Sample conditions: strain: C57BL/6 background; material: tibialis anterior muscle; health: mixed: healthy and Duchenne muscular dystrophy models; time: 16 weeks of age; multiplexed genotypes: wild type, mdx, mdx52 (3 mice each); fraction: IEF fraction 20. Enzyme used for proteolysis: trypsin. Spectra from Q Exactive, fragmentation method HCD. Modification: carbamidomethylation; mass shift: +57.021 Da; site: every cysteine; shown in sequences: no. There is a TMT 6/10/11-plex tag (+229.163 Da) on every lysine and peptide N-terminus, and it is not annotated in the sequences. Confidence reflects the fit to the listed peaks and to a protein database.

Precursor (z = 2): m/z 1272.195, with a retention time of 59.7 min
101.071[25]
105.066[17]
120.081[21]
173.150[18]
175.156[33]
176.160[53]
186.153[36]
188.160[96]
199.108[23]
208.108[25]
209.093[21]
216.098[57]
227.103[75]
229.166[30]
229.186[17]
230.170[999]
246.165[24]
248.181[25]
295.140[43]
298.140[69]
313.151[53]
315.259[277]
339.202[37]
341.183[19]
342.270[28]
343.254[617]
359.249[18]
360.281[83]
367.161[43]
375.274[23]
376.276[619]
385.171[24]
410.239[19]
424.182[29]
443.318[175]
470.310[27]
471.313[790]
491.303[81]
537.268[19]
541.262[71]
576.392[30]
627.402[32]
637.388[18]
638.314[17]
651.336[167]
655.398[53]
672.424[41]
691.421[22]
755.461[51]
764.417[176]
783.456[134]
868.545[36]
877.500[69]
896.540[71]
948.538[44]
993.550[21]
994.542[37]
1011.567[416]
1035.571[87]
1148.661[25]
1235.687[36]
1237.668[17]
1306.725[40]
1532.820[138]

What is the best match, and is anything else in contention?
- LQPSQLDPEASISAILCDK | 0.99

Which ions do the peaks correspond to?
101.071 immonium Q, 199.108 internal PE-CO, 209.093 internal PE-H2O, 216.098 internal SQ, 227.103 internal PE, 230.170 tag ion, 295.140 internal QPS-H2O, 298.140 internal PEA, 313.151 internal QPS, 315.259 a1, 343.254 b1, 359.249 y1-NH3, 376.276 y1, 385.171 internal PEAS, 443.318 a2, 471.313 b2, 491.303 y2, 541.262 internal PSQLD, 627.402 a4, 637.388 b4-H2O, 638.314 internal PSQLDP, 651.336 y3, 655.398 b4, 755.461 a5, 764.417 y4, 783.456 b5, 868.545 a6, 877.500 y5, 896.540 b6, 948.538 y6, 993.550 b7-H2O, 994.542 b7-NH3, 1011.567 b7, 1035.571 y7, 1148.661 y8, 1235.687 y9, 1237.668 b9, 1306.725 y10, 1532.820 y12

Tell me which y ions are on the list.
y1, y2, y3, y4, y5, y6, y7, y8, y9, y10 and y12.

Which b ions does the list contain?
b1, b2, b4, b5, b6, b7 and b9.